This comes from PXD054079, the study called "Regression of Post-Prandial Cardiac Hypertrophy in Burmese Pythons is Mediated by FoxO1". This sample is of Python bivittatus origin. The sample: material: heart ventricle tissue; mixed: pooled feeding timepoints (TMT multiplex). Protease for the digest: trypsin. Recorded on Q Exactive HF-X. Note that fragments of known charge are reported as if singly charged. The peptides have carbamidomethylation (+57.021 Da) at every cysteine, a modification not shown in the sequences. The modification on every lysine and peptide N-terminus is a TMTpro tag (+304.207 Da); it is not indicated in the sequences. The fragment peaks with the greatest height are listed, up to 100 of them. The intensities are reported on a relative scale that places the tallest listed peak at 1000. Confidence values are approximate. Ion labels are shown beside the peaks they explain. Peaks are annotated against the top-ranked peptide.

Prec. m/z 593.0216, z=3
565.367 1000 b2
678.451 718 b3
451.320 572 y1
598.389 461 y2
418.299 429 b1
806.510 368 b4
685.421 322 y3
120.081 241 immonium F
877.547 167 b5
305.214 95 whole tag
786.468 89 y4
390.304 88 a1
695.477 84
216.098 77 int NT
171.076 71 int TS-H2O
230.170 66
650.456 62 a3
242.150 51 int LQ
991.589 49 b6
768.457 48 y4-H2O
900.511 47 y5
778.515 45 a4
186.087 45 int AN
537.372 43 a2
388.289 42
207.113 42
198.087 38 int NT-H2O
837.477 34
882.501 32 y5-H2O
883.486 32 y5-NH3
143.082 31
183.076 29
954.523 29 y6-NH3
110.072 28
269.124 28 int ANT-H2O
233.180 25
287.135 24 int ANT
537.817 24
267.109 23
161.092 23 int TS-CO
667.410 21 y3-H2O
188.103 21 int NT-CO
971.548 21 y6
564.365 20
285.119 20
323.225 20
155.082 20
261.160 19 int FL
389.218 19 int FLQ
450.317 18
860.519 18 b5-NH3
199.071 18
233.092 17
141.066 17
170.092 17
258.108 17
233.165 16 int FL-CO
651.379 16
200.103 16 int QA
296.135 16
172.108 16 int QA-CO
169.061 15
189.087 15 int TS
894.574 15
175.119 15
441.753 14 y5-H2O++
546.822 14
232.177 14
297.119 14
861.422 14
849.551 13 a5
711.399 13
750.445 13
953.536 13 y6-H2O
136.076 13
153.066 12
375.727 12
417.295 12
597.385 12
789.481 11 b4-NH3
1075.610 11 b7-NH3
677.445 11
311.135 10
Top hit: IFLQANTSFK [firm]
Mass error: -0.1 ppm
Share of listed intensity explained: 87%
Bond coverage: 9 of 9
Source protein: Long-chain-fatty-acid--CoA ligase (ACSL1, A0A9F2QTX3)
Residues: 377-386
Precursor neutral mass: 1776.043 Da